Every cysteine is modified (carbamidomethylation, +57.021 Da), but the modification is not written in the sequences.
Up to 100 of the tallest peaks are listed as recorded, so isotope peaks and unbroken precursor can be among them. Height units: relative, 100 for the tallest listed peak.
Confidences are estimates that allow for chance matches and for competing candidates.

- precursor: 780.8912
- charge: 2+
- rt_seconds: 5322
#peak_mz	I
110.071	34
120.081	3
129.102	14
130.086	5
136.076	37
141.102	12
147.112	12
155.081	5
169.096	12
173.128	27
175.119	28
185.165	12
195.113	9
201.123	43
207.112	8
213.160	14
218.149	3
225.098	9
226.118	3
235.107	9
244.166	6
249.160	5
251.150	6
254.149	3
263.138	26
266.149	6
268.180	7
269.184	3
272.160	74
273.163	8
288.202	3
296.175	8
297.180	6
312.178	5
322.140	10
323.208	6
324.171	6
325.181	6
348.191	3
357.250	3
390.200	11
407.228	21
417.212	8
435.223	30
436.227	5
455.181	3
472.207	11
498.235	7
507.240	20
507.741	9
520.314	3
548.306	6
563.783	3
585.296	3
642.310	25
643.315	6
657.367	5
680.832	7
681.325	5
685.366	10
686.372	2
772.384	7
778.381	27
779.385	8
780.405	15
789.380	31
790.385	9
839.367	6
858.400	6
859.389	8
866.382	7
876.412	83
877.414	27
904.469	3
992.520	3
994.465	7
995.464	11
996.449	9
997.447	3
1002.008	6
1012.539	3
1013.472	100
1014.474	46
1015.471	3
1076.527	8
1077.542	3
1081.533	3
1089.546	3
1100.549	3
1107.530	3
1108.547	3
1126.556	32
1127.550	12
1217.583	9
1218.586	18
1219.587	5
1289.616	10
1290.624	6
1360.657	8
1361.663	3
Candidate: SLAYIHSFGICHR
Chance of being right: 99%
Lower-ranked matches: none in contention
Mass error: +0.7 ppm
Share of listed intensity explained: 71%
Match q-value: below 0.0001
Protein match: Glycogen synthase kinase-3 beta (Gsk3b, Q9WV60)
Position in protein: 168-180
Taxon: Mus musculus
Residues whose order the peaks leave open: S1-L2
Assignments:
ion	m/z
immonium H	110.07
immonium F	120.08
immonium Y	136.08
a2+	173.13
y1+	175.12
b2+	201.12
internal AY-CO	207.11
internal HS	225.10
internal AY	235.11
a3+	244.17
internal IH	251.15
b3-H2O+	254.15
b3+	272.16
b3+ isotope	273.16
y2+	312.18
internal LAY	348.19
a4+	407.23
b4-H2O+	417.21
b4+	435.22
b4+ isotope	436.23
y3-NH3+	455.18
y3+	472.21
y8-H2O++	498.24
y8++	507.24
y8++ isotope	507.74
a5+	520.31
b5+	548.31
y9++	563.78
y4+	585.30
y5+	642.31
y5+ isotope	643.32
a6+	657.37
y11++	680.83
b6+	685.37
b6+ isotope	686.37
y6+	789.38
y6+ isotope	790.39
y7-H2O+	858.40
y7-NH3+	859.39
y7+	876.41
y7+ isotope	877.41
y8-H2O+	995.46
y8-NH3+	996.45
y8-NH3+ isotope	997.45
y8+	1013.47
y8+ isotope	1014.47
y8+ 2nd isotope	1015.47
y9-H2O+	1108.55
y9+	1126.56
y9+ isotope	1127.55
y10+	1289.62
y10+ isotope	1290.62
y11+	1360.66
y11+ isotope	1361.66

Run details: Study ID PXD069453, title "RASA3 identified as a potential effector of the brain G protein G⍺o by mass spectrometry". The sample was prepared from Mus musculus. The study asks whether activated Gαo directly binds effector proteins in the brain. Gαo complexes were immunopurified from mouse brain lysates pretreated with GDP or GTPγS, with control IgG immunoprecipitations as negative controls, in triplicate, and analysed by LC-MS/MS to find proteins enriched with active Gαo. Conditions of this sample: material: whole brain lysate immunoprecipitate; treatment: anti-Gαo IP, GTPγS; dose: 100 µM nucleotide; extract: gel plug in-gel tryptic digest. The protein sample was treated with trypsin for digestion. Which instrument? Q Exactive Plus.